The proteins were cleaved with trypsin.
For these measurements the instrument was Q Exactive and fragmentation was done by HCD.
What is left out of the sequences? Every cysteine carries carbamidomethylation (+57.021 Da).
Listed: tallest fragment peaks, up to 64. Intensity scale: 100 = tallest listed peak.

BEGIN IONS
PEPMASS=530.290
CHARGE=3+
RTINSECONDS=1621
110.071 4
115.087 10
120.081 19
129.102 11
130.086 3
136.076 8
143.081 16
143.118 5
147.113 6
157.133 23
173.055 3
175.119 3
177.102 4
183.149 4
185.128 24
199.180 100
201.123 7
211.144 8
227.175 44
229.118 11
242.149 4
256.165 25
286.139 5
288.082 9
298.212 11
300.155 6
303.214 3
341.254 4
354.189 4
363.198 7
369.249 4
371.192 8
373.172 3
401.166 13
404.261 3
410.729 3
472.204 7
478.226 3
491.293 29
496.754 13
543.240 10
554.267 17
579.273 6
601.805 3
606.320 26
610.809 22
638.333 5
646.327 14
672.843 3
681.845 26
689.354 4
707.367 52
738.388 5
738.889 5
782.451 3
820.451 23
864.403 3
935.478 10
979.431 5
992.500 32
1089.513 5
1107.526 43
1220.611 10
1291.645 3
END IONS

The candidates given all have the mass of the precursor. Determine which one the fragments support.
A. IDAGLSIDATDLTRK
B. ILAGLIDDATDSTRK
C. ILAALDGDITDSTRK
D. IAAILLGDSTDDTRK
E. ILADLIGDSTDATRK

ILAALDGDITDSTRK, candidate C. Match counts for b and y ions: 6 for A, 13 for B, 23 for C, 11 for D and 9 for E.

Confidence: 0.99
Ion assignments: 115.087: internal-AA-CO | 129.102: y1-H2O | 130.086: y1-NH3 | 143.081: internal-AA | 147.113: y1 | 157.133: internal-LA-CO | 173.055: internal-DG | 185.128: internal-LA | 199.180: a2 | 201.123: internal-LD-CO | 227.175: b2 | 229.118: internal-LD | 256.165: internal-LAA | 286.139: internal-LDG | 288.082: internal-DGD | 298.212: b3 | 300.155: internal-ALD | 303.214: y2 | 341.254: a4 | 354.189: y6^2+ | 369.249: b4 | 371.192: internal-AALD | 401.166: internal-LDGD | 404.261: y3 | 410.729: y7^2+ | 491.293: y4 | 496.754: y9^2+ | 554.267: y10^2+ | 601.805: y11-H2O^2+ | 606.320: y5 | 610.809: y11^2+ | 646.327: y12^2+ | 672.843: y13-H2O^2+ | 681.845: y13^2+ | 689.354: y6-H2O | 707.367: y6 | 738.388: y14^2+ | 738.889: y14^2+ isotope | 820.451: y7 | 935.478: y8 | 992.500: y9 | 1089.513: y10-H2O | 1107.526: y10 | 1220.611: y11 | 1291.645: y12